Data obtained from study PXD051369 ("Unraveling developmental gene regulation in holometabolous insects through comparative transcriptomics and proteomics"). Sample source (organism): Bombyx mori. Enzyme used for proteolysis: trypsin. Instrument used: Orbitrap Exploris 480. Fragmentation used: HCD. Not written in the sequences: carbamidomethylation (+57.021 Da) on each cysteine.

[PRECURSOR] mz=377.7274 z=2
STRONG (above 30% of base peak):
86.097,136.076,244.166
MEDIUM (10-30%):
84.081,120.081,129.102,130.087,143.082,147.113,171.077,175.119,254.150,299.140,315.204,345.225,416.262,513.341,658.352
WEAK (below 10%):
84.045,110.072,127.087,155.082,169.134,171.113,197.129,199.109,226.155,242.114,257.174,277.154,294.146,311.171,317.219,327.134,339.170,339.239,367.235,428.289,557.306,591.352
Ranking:
1. (+26)-SGAPVGIK (0.80)
Labelled peaks: {"147.113": "y1", "317.219": "y3", "513.341": "y5", "257.174": "y5(2+)", "171.077": "b2", "242.114": "b3", "339.170": "b4", "129.102": "y1-H2O", "130.087": "y1-NH3", "143.082": "a2", "311.171": "a4", "254.150": "internal PVG", "367.235": "internal PVGI", "84.081": "imm(K-NH3)", "86.097": "imm(L/I)"}